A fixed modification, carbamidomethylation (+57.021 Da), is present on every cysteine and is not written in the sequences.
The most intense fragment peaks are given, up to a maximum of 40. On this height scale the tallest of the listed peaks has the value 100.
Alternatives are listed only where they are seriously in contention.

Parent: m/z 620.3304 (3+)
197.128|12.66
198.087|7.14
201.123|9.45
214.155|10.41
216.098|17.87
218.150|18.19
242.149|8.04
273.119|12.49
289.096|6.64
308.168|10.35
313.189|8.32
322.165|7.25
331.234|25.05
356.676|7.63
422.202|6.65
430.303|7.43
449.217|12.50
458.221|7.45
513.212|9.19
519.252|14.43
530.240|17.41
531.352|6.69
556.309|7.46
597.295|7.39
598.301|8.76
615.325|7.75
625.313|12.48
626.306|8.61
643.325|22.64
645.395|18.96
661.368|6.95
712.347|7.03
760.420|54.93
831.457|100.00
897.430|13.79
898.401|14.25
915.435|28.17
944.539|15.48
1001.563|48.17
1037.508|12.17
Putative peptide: QIACGISQGLADNTVIAK
Probability correct: 99%
Calculated mass: 1857.9618 Da
Protein match: Threonine--tRNA ligase 1, cytoplasmic (TARS1, P26639)
Protein positions: 104-121
Neutral mass: 1857.969 Da
Residues the ladder does not order: Q1-I2, C4-G5, S7-Q8, A17-K18
Matched peaks:
internal-SQ-18: 198.09
y(2)-17: 201.12
a(2): 214.16
internal-SQ: 216.10
y(2): 218.15
b(2): 242.15
internal-SQG: 273.12
internal-ACG: 289.10
b(3): 313.19
y(3): 331.23
y(4): 430.30
b(5)-17: 513.21
b(5): 530.24
y(5): 531.35
y(11)-18(2+): 556.31
a(6): 615.33
b(6)-18: 625.31
b(6): 643.33
y(6): 645.40
b(7)-18: 712.35
y(7): 760.42
y(8): 831.46
b(9)-18: 897.43
b(9)-17: 898.40
b(9): 915.44
y(9): 944.54
y(10): 1001.56

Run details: The biological source of the sample is Homo sapiens. Conditions of this sample: run type: fraction series; material: cell lysate tryptic digest; method: 2D SCX-RP UHPLC-MS/MS, long gradients; fraction: SCX 10 mM salt step. Fragmented using HCD.